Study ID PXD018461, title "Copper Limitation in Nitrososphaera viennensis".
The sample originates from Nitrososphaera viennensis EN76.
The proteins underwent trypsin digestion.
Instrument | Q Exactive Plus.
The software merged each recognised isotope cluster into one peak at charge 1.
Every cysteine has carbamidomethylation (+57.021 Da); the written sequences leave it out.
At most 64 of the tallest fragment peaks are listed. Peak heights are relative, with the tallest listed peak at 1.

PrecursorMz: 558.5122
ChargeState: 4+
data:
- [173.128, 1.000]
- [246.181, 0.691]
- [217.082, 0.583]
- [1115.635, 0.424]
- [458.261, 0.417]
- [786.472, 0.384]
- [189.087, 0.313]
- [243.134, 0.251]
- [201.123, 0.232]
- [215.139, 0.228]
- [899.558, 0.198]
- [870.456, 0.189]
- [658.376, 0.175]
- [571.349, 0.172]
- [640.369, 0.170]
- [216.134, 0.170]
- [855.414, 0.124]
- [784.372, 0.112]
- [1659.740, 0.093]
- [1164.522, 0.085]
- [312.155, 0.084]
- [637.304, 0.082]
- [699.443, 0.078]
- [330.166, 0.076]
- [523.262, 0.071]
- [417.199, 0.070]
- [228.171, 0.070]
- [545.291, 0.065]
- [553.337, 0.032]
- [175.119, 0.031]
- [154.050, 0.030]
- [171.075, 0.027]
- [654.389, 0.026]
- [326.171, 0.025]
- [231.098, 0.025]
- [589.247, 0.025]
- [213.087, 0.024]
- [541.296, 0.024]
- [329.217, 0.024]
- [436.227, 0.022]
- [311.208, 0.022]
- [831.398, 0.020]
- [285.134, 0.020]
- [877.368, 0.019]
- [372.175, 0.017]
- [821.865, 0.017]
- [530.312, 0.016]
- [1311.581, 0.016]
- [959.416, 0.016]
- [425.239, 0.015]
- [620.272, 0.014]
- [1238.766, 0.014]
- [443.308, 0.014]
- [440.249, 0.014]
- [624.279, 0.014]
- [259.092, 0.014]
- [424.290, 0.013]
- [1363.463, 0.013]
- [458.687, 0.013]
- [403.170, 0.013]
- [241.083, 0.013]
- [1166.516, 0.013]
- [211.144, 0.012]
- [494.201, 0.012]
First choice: TVIEEPNHFGHDAFNSFNR
How sure: firm
Elemental formula: C99H139N29O31; Monoisotopic mass: 2230.0192 Da; Precursor mass error: +0.2 ppm; Explained intensity: 27%; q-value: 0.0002; From protein: Large ribosomal subunit protein uL15 (rpl15p, A0A060HG71); Location: 47-65; Measured neutral mass: 2230.020 Da
Marked peaks: 175.119 y1; 436.227 y3; 523.262 y4; 637.304 y5; 784.372 y6; 855.414 y7; 1164.522 y10; 1311.581 y11; 1659.740 y14; 959.416 y16^2; 201.123 b2; 620.272 y5-17; 821.865 y14-17^2; 425.239 b4-18; 173.128 a2; 372.175 IEE internal